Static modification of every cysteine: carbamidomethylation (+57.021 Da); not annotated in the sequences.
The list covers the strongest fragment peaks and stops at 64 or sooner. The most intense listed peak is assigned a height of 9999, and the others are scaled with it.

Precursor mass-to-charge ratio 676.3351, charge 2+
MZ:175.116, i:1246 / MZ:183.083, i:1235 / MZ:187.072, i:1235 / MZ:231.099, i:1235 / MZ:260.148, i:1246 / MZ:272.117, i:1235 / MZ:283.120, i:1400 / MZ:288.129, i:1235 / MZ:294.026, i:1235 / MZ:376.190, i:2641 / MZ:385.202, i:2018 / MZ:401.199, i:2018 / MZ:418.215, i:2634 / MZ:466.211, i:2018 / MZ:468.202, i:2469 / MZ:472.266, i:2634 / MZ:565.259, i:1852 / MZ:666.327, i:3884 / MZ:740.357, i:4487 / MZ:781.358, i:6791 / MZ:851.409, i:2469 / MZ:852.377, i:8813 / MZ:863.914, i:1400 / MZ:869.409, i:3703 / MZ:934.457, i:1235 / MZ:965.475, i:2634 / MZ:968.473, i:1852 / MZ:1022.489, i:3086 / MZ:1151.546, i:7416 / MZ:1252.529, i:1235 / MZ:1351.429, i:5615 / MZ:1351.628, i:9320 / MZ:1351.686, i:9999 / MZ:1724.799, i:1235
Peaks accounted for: 175.116 y1 +R, 418.215 y4 +GAD, 666.327 y6 +TF, 781.358 y7 +D, 852.377 y8 +A, 965.475 y9 +L, 1022.489 y10 +G, 1151.546 y11 +E, 934.457 b9
Candidate sequences:
- VTEGLADTFGADR (high)
Modifications: none
Calculated monoisotopic mass: 1350.6416 Da
Precursor error: +10.4 ppm
Intensity explained: 36%
Bond coverage: 8 of 12
Order taken from the database: V1-T2, T8-F9, G10-D12

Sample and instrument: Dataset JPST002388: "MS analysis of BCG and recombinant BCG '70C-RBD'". The study checks expression of a recombinant fusion protein (MPB70 C-terminal region with the SARS-CoV-2 spike receptor-binding domain) in Mycobacterium bovis BCG. Culture filtrate and cell lysate of parental BCG and recombinant BCG 70C-RBD were separated by SDS-PAGE, and bands near 40 and 60 kDa were analysed by LC-MS/MS. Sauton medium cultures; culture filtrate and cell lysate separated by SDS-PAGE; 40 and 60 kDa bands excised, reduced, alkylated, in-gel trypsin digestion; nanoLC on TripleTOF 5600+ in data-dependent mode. Recorded for this sample: organism: Mycobacterium bovis BCG; medium: Sauton medium; extract: SDS-PAGE gel band, in-gel trypsin digest. Digestion of the proteins employed trypsin. The mass spectrometer used for acquisition was TripleTOF 5600.